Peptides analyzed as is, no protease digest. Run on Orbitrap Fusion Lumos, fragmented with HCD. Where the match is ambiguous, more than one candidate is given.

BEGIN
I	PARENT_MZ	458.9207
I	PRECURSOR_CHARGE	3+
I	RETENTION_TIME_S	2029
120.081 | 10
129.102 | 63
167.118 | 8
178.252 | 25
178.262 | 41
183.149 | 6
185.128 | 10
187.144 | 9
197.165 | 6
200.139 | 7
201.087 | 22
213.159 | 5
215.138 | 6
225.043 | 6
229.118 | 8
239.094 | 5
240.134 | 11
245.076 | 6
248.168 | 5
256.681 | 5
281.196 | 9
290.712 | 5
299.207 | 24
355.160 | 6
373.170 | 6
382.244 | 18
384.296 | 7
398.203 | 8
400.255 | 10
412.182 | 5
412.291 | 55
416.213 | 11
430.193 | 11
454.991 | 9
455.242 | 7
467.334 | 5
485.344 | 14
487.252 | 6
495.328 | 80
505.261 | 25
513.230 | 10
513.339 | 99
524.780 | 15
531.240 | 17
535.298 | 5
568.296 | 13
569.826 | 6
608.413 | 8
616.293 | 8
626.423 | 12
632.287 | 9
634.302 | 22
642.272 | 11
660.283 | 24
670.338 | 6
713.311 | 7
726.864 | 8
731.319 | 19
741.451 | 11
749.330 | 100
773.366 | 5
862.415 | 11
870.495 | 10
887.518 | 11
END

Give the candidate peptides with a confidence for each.
KAVLTIDEKGTEA
Probability correct: 99%

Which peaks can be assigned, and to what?
m/z 749.330: y7+
m/z 513.339: b5+
m/z 495.328: b5-H2O+
m/z 412.291: b4+
m/z 505.261: y5+
m/z 299.207: b3+
m/z 634.302: y6+
m/z 201.087: y2-H2O+
m/z 731.319: y7-H2O+
m/z 485.344: a5+
m/z 626.423: b6+
m/z 862.415: y8+
m/z 741.451: b7+
m/z 430.193: internal DEKG
m/z 416.213: internal EKGT
m/z 870.495: b8+
m/z 187.144: internal LT-CO
m/z 281.196: b3-H2O+
m/z 616.293: y6-H2O+
m/z 608.413: b6-H2O+
m/z 229.118: internal ID
m/z 384.296: a4+
m/z 200.139: b2+
m/z 373.170: internal DEK
m/z 355.160: internal DEK-H2O
m/z 245.076: internal DE
m/z 569.826: b11-H2O++
m/z 487.252: y5-H2O+
m/z 215.138: internal LT
m/z 248.168: b5-H2O++
m/z 213.159: internal VL

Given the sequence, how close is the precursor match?
The error is 0.0 ppm, given a calculated m/z of 458.9207.